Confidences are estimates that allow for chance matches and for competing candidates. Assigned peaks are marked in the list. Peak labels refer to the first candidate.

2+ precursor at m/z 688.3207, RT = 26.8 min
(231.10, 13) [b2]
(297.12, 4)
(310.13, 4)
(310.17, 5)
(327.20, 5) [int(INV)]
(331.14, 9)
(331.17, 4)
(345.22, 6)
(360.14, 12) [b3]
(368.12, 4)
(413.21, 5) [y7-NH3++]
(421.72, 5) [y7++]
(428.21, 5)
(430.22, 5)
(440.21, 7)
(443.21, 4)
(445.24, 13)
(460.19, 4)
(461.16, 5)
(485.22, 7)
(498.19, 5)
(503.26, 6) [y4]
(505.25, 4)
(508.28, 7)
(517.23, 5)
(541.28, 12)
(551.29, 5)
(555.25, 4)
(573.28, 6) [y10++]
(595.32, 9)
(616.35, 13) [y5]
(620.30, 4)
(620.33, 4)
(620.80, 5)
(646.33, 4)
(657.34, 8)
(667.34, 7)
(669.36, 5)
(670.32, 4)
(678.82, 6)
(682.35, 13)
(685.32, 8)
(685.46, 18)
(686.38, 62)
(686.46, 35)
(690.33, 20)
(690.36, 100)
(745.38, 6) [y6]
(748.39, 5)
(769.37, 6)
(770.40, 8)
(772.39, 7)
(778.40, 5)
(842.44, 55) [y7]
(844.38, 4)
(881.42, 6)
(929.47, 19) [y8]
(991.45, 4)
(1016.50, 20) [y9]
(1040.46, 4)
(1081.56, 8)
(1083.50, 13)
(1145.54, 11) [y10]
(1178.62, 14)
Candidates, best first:
#1 TEESSPEINVDR (high)
Chemical formula: C55H90N16O25 | Share of listed intensity explained: 25% | Bond coverage: 7 of 11 | Taxon: Arabidopsis thaliana | Observed mass: 1374.627 Da | Order taken from the database: T1-E2, N9-R12

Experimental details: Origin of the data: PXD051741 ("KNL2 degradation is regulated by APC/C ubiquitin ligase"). Sample source (organism): Arabidopsis thaliana. Recorded for this sample: extract: IgG bead affinity purification, in-gel tryptic digest. The protease used was trypsin. Instrument | maXis.